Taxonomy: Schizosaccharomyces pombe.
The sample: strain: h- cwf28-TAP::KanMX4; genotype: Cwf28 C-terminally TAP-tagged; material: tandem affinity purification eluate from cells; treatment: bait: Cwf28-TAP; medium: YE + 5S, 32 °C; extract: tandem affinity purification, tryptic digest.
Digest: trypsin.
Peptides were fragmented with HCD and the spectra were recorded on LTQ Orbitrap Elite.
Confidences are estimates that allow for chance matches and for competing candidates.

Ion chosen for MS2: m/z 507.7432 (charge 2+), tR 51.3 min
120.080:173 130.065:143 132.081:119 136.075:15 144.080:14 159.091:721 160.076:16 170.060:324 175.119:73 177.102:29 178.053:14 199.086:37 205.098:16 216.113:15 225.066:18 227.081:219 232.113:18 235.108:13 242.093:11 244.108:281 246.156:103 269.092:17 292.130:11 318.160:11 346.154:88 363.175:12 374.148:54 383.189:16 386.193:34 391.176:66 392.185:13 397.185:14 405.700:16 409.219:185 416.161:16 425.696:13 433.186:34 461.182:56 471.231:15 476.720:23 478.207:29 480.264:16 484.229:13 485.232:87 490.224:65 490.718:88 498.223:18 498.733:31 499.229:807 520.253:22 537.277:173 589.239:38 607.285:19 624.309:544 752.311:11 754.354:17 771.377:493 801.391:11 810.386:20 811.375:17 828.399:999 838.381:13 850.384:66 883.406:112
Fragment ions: 175.12 = y1 +R; 246.16 = y2 +A; 409.22 = y3 +Y; 537.28 = y4 +Q; 624.31 = y5 +S; 771.38 = y6 +F; 386.19 = y6^2; 828.40 = y7 +G; 244.11 = b2 +WG; 391.18 = b3 +F; 478.21 = b4 +S; 520.25 = y4-17; 607.29 = y5-17; 754.35 = y6-17; 810.39 = y7-18; 811.38 = y7-17; 405.70 = y7-18^2; 589.24 = b5-17; 216.11 = a2; 498.73 = parent-18^2; 499.23 = parent-17^2; 177.10 = GF-28 internal; 205.10 = GF internal; 235.11 = FS internal; 292.13 = QY internal; 120.08 = Imm-F; 136.08 = Imm-Y; 159.09 = Imm-W
Possible peptides:
- WGFSQYAR (very strong)
Molecular formula: C48H63N13O12
Precursor error: -0.1 ppm
Cleavages seen: 7 of 7
Precursor neutral mass: 1013.472 Da
Order not fixed by the main ion series: none